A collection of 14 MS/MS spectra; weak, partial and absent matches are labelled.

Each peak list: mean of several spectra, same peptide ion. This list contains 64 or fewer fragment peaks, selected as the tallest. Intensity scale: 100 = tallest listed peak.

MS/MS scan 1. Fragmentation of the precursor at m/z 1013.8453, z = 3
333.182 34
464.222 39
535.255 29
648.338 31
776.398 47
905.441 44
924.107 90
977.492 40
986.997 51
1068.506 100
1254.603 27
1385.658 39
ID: IGVPLVTRPFAQC[+57.0215]QSMSVYEQLAMGTR (confidence 0.90)
Peak assignments:
333.182 34 y3+
464.222 39 y4+
535.255 29 y5+
648.338 31 y6+
776.398 47 y7+
905.441 44 y8+
924.107 90 y24+++
977.492 40 b18-H2O++
986.997 51 ?
1068.506 100 y9+
1254.603 27 y11+
1385.658 39 y12+

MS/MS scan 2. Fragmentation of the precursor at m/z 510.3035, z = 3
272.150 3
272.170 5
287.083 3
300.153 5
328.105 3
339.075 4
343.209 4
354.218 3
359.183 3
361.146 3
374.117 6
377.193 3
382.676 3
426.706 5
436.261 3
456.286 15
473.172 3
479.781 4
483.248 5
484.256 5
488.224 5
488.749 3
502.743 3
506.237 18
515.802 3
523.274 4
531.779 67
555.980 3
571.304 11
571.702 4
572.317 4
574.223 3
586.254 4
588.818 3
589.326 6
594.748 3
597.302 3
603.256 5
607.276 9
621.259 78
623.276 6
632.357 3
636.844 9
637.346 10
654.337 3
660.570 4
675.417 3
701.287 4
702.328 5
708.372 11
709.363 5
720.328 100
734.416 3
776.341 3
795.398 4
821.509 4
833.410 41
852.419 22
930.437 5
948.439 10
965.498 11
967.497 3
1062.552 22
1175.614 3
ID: KKPLPLGSHDIAPR (confidence 0.99)
Peak assignments:
272.150 3 ?
272.170 5 y2+
287.083 3 ?
300.153 5 int(DIA)
328.105 3 ?
339.075 4 ?
343.209 4 y3+
354.218 3 ?
359.183 3 ?
361.146 3 ?
374.117 6 ?
377.193 3 ?
382.676 3 ?
426.706 5 y8++
436.261 3 ?
456.286 15 y4+
473.172 3 ?
479.781 4 b9++
483.248 5 y9++
484.256 5 ?
488.224 5 ?
488.749 3 ?
502.743 3 ?
506.237 18 ?
515.802 3 ?
523.274 4 y10-NH3++
531.779 67 y10++
555.980 3 ?
571.304 11 y5+
571.702 4 ?
572.317 4 y5+ iso1
574.223 3 ?
586.254 4 ?
588.818 3 ?
589.326 6 ?
594.748 3 ?
597.302 3 ?
603.256 5 ?
607.276 9 int(PLGSHD)
621.259 78 ?
623.276 6 ?
632.357 3 ?
636.844 9 y12++
637.346 10 y12++ iso1
654.337 3 ?
660.570 4 ?
675.417 3 ?
701.287 4 ?
702.328 5 ?
708.372 11 y6+
709.363 5 y6+ iso1
720.328 100 ?
734.416 3 ?
776.341 3 ?
795.398 4 y7+
821.509 4 b8+
833.410 41 ?
852.419 22 y8+
930.437 5 ?
948.439 10 y9-NH3+
965.498 11 y9+
967.497 3 ?
1062.552 22 y10+
1175.614 3 y11+

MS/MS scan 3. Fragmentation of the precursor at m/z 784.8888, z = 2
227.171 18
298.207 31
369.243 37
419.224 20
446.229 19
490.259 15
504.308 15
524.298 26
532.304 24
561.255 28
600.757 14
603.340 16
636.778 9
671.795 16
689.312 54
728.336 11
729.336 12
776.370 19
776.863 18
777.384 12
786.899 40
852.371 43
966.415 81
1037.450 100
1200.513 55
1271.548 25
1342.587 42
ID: IIAAYANYQDAAER (confidence 0.99)
Peak assignments:
227.171 18 b2+
298.207 31 b3+
369.243 37 b4+
419.224 20 int(IAAY)
446.229 19 y4+
490.259 15 ?
504.308 15 a5+
524.298 26 ?
532.304 24 b5+
561.255 28 y5+
600.757 14 y10++
603.340 16 b6+
636.778 9 ?
671.795 16 y12++
689.312 54 y6+
728.336 11 y13++
729.336 12 ?
776.370 19 p-NH3++
776.863 18 p-NH3++ iso1
777.384 12 ?
786.899 40 ?
852.371 43 y7+
966.415 81 y8+
1037.450 100 y9+
1200.513 55 y10+
1271.548 25 y11+
1342.587 42 y12+

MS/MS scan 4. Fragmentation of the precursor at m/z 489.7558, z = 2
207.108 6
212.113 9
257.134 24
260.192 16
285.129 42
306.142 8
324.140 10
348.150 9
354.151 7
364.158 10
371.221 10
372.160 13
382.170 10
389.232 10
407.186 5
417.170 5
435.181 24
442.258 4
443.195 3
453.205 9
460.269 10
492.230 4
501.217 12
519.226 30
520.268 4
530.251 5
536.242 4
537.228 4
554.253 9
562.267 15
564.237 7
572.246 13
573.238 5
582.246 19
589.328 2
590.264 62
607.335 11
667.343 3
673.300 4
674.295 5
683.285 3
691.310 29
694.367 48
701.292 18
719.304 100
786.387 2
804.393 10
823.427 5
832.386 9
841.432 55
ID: HFSFAEIK (confidence 0.99)
Peak assignments:
207.108 6 ?
212.113 9 ?
257.134 24 a2+
260.192 16 y2+
285.129 42 b2+
306.142 8 int(SFA)
324.140 10 ?
348.150 9 int(FAE)
354.151 7 b3-H2O+
364.158 10 int(FSF-H2O)
371.221 10 y3-H2O+
372.160 13 b3+
382.170 10 int(FSF)
389.232 10 y3+
407.186 5 ?
417.170 5 ?
435.181 24 int(SFAE)
442.258 4 y4-H2O+
443.195 3 ?
453.205 9 int(FSFA)
460.269 10 y4+
492.230 4 ?
501.217 12 b4-H2O+
519.226 30 b4+
520.268 4 ?
530.251 5 ?
536.242 4 ?
537.228 4 ?
554.253 9 ?
562.267 15 a5+
564.237 7 ?
572.246 13 b5-H2O+
573.238 5 ?
582.246 19 ?
589.328 2 y5-H2O+
590.264 62 b5+
607.335 11 y5+
667.343 3 ?
673.300 4 ?
674.295 5 ?
683.285 3 ?
691.310 29 a6+
694.367 48 y6+
701.292 18 b6-H2O+
719.304 100 b6+
786.387 2 ?
804.393 10 a7+
823.427 5 y7-H2O+
832.386 9 b7+
841.432 55 y7+

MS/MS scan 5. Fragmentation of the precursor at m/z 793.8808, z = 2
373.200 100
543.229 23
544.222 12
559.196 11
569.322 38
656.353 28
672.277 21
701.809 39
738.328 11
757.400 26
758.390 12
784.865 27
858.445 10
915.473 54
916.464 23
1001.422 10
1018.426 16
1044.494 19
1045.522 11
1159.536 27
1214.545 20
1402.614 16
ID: IAGGEDEGTTSPVPEK (confidence 0.99)
Peak assignments:
373.200 100 y3+
543.229 23 b6+
544.222 12 ?
559.196 11 ?
569.322 38 y5+
656.353 28 y6+
672.277 21 b7+
701.809 39 y14++
738.328 11 ?
757.400 26 y7+
758.390 12 ?
784.865 27 p-H2O++
858.445 10 y8+
915.473 54 y9+
916.464 23 y9+ iso1
1001.422 10 ?
1018.426 16 b11+
1044.494 19 y10+
1045.522 11 ?
1159.536 27 y11+
1214.545 20 b13+
1402.614 16 y14+

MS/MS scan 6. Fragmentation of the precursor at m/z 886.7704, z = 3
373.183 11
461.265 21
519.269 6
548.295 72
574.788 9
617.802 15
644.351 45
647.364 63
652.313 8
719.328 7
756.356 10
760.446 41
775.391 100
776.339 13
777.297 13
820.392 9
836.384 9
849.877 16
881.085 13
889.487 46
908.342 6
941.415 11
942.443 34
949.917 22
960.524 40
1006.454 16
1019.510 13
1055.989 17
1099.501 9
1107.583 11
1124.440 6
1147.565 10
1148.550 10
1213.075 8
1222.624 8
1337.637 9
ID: KLDSTVMPFQSSDDFAELVSNISK (confidence 0.99)
Peak assignments:
373.183 11 int(PFQ)
461.265 21 y4+
519.269 6 ?
548.295 72 y5+
574.788 9 ?
617.802 15 b11++
644.351 45 b6+
647.364 63 y6+
652.313 8 b12-H2O++
719.328 7 ?
756.356 10 y14++
760.446 41 y7+
775.391 100 b7+
776.339 13 b14++
777.297 13 ?
820.392 9 y15++
836.384 9 ?
849.877 16 b15++
881.085 13 p-NH3+++
889.487 46 y8+
908.342 6 ?
941.415 11 ?
942.443 34 y17++
949.917 22 b17++
960.524 40 y9+
1006.454 16 b18++
1019.510 13 b9+
1055.989 17 b19++
1099.501 9 b20++
1107.583 11 y10+
1124.440 6 ?
1147.565 10 b10+
1148.550 10 b10+ iso1
1213.075 8 b22++
1222.624 8 y11+
1337.637 9 y12+

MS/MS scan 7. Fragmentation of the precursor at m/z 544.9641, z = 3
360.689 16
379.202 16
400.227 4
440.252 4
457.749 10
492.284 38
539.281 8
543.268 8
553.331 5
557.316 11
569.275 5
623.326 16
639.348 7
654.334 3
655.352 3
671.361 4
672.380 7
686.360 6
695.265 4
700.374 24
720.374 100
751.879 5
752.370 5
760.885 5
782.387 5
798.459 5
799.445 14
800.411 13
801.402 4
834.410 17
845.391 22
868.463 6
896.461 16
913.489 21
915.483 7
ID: IEKLSEVNPMLGFR (confidence 0.90)
Peak assignments:
360.689 16 y6++
379.202 16 y3+
400.227 4 b7++
440.252 4 ?
457.749 10 ?
492.284 38 y4+
539.281 8 p-NH3+++
543.268 8 ?
553.331 5 b5-H2O+
557.316 11 ?
569.275 5 ?
623.326 16 y5+
639.348 7 ?
654.334 3 ?
655.352 3 ?
671.361 4 ?
672.380 7 a6+
686.360 6 ?
695.265 4 ?
700.374 24 b6+
720.374 100 y6+
751.879 5 y13-NH3++
752.370 5 y13-NH3++ iso1
760.885 5 ?
782.387 5 ?
798.459 5 ?
799.445 14 b7+
800.411 13 ?
801.402 4 ?
834.410 17 y7+
845.391 22 ?
868.463 6 ?
896.461 16 b8-NH3+
913.489 21 b8+
915.483 7 ?

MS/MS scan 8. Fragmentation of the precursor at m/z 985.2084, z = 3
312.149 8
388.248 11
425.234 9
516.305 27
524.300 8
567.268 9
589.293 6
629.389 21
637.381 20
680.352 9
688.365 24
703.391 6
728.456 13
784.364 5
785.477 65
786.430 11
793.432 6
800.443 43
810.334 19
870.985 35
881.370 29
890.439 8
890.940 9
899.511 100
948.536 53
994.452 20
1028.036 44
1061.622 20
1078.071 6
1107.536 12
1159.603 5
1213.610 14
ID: IVPVDIYVPGC[+57.0215]PPTAEALLYGVLQLQK (confidence 0.90)
Peak assignments:
312.149 8 int(PVD)
388.248 11 y3+
425.234 9 int(PVDI)
516.305 27 y4+
524.300 8 b5+
567.268 9 int(PPTAEA)
589.293 6 ?
629.389 21 y5+
637.381 20 b6+
680.352 9 ?
688.365 24 ?
703.391 6 ?
728.456 13 y6+
784.364 5 ?
785.477 65 y7+
786.430 11 ?
793.432 6 ?
800.443 43 b7+
810.334 19 ?
870.985 35 y16++
881.370 29 ?
890.439 8 ?
890.940 9 ?
899.511 100 b8+
948.536 53 y8+
994.452 20 ?
1028.036 44 y19++
1061.622 20 y9+
1078.071 6 ?
1107.536 12 ?
1159.603 5 ?
1213.610 14 b11+

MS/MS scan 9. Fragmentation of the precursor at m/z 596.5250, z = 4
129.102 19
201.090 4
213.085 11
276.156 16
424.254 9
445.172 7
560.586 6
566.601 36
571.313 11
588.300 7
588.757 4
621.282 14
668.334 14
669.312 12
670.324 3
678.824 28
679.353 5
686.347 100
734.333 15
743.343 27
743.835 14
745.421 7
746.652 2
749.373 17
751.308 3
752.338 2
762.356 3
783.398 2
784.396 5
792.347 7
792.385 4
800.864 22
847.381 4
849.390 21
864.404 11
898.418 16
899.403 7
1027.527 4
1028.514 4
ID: KLAEEDPDEYSNKDKTDEEK (confidence 0.99)
Peak assignments:
129.102 19 y1-H2O+
201.090 4 int(AE)
213.085 11 int(DP)
276.156 16 y2+
424.254 9 b4-H2O+
445.172 7 ?
560.586 6 ?
566.601 36 y14+++
571.313 11 b5+
588.300 7 y10-H2O++
588.757 4 ?
621.282 14 y5+
668.334 14 b6-H2O+
669.312 12 b6-NH3+
670.324 3 y11-NH3++
678.824 28 y11++
679.353 5 ?
686.347 100 b6+
734.333 15 y12-H2O++
743.343 27 y12++
743.835 14 y12++ iso1
745.421 7 ?
746.652 2 ?
749.373 17 y6+
751.308 3 ?
752.338 2 y19+++
762.356 3 ?
783.398 2 b7+
784.396 5 ?
792.347 7 y13-NH3++
792.385 4 ?
800.864 22 y13++
847.381 4 y7-NH3+
849.390 21 y14++
864.404 11 y7+
898.418 16 b8+
899.403 7 ?
1027.527 4 ?
1028.514 4 ?

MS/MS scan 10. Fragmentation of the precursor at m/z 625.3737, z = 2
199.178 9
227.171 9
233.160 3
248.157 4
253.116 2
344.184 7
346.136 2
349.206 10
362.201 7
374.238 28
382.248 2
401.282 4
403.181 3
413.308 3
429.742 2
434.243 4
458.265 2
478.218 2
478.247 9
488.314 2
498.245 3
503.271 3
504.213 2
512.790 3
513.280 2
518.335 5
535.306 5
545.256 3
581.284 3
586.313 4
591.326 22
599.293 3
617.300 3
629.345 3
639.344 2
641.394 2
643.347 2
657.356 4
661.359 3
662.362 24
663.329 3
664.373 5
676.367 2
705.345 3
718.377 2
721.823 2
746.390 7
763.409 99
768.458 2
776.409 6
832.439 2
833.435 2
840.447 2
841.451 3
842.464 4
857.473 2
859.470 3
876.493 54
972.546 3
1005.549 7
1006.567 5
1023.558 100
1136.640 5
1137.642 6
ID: IIFLTALETTK (confidence 0.99)
Peak assignments:
199.178 9 a2+
227.171 9 b2+
233.160 3 ?
248.157 4 y2+
253.116 2 ?
344.184 7 ?
346.136 2 ?
349.206 10 y3+
362.201 7 int(FLT)
374.238 28 b3+
382.248 2 ?
401.282 4 ?
403.181 3 ?
413.308 3 ?
429.742 2 y8-H2O++
434.243 4 ?
458.265 2 ?
478.218 2 ?
478.247 9 y4+
488.314 2 ?
498.245 3 ?
503.271 3 ?
504.213 2 ?
512.790 3 ?
513.280 2 ?
518.335 5 ?
535.306 5 ?
545.256 3 ?
581.284 3 ?
586.313 4 ?
591.326 22 y5+
599.293 3 ?
617.300 3 ?
629.345 3 ?
639.344 2 ?
641.394 2 b6-H2O+
643.347 2 ?
657.356 4 ?
661.359 3 ?
662.362 24 y6+
663.329 3 ?
664.373 5 ?
676.367 2 ?
705.345 3 ?
718.377 2 ?
721.823 2 ?
746.390 7 y7-NH3+
763.409 99 y7+
768.458 2 ?
776.409 6 ?
832.439 2 ?
833.435 2 ?
840.447 2 ?
841.451 3 ?
842.464 4 ?
857.473 2 ?
859.470 3 y8-NH3+
876.493 54 y8+
972.546 3 ?
1005.549 7 y9-H2O+
1006.567 5 y9-H2O+ iso1
1023.558 100 y9+
1136.640 5 y10+
1137.642 6 y10+ iso1

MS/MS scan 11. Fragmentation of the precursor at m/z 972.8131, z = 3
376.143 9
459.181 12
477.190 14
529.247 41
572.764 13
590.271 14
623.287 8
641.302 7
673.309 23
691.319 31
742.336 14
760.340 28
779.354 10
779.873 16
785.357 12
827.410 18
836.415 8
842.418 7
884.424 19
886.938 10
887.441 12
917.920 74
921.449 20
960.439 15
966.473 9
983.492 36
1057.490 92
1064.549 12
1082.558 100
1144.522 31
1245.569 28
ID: IQTPTDEVVVPYDTLTSPPEDLEETK (confidence 0.90)
Peak assignments:
376.143 9 int(PYD)
459.181 12 ?
477.190 14 int(PYDT)
529.247 41 y9++
572.764 13 y10++
590.271 14 int(PYDTL)
623.287 8 y11++
641.302 7 int(PTDEVV)
673.309 23 ?
691.319 31 int(PYDTLT)
742.336 14 ?
760.340 28 ?
779.354 10 y14-NH3++
779.873 16 ?
785.357 12 b7+
827.410 18 ?
836.415 8 ?
842.418 7 ?
884.424 19 b8+
886.938 10 ?
887.441 12 ?
917.920 74 y16++
921.449 20 ?
960.439 15 y8+
966.473 9 b9-NH3+
983.492 36 b9+
1057.490 92 y9+
1064.549 12 b10-H2O+
1082.558 100 b10+
1144.522 31 y10+
1245.569 28 y11+

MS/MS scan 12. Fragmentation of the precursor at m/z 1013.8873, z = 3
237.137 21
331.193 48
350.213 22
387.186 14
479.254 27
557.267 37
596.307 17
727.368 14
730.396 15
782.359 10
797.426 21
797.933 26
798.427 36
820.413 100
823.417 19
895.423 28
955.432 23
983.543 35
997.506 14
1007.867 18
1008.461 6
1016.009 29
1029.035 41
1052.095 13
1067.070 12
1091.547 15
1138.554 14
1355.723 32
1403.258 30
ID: HVLESGSIDTVGTVGILQLHPGAINSIPSK (confidence 0.60)
Peak assignments:
237.137 21 ?
331.193 48 y3+
350.213 22 b3+
387.186 14 int(LESG)
479.254 27 b4+
557.267 37 ?
596.307 17 ?
727.368 14 ?
730.396 15 ?
782.359 10 ?
797.426 21 ?
797.933 26 ?
798.427 36 ?
820.413 100 ?
823.417 19 b8+
895.423 28 ?
955.432 23 ?
983.543 35 y10+
997.506 14 ?
1007.867 18 p-H2O+++
1008.461 6 ?
1016.009 29 ?
1029.035 41 b20++
1052.095 13 ?
1067.070 12 ?
1091.547 15 ?
1138.554 14 b11+
1355.723 32 ?
1403.258 30 ?

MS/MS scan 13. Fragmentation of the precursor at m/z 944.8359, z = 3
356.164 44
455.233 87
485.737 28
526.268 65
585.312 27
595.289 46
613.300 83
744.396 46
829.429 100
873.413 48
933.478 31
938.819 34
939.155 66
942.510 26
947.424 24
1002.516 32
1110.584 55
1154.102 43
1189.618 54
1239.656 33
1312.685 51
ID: HAFVASPYPVIITLEDHLPSQLQEK (confidence 0.90)
Peak assignments:
356.164 44 b3+
455.233 87 b4+
485.737 28 b9++
526.268 65 b5+
585.312 27 a6+
595.289 46 b6-H2O+
613.300 83 b6+
744.396 46 ?
829.429 100 y7+
873.413 48 b8+
933.478 31 ?
938.819 34 p-H2O+++
939.155 66 p-NH3+++
942.510 26 y8+
947.424 24 ?
1002.516 32 b18++
1110.584 55 y19++
1154.102 43 y20++
1189.618 54 y21++
1239.656 33 ?
1312.685 51 y23++

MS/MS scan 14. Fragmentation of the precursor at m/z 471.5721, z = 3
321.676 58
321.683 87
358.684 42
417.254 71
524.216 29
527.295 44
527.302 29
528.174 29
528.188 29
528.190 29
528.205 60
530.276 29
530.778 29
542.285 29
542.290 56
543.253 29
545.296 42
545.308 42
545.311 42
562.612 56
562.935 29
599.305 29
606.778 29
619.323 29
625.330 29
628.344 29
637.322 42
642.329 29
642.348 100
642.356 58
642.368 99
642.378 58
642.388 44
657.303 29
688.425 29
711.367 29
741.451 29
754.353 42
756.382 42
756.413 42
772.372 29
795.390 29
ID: LAEDIDNPELQR (confidence 0.90)
Peak assignments:
321.676 58 ?
321.683 87 y5++
358.684 42 ?
417.254 71 ?
524.216 29 ?
527.295 44 y4-H2O+
527.302 29 ?
528.174 29 ?
528.188 29 ?
528.190 29 ?
528.205 60 ?
530.276 29 ?
530.778 29 ?
542.285 29 b5+
542.290 56 ?
543.253 29 ?
545.296 42 ?
545.308 42 y4+
545.311 42 ?
562.612 56 ?
562.935 29 ?
599.305 29 ?
606.778 29 ?
619.323 29 ?
625.330 29 y5-NH3+
628.344 29 ?
637.322 42 ?
642.329 29 ?
642.348 100 ?
642.356 58 y5+
642.368 99 ?
642.378 58 ?
642.388 44 ?
657.303 29 b6+
688.425 29 ?
711.367 29 ?
741.451 29 ?
754.353 42 ?
756.382 42 ?
756.413 42 y6+
772.372 29 ?
795.390 29 ?

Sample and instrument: Source species: Zea mays. The fragments were produced by CID.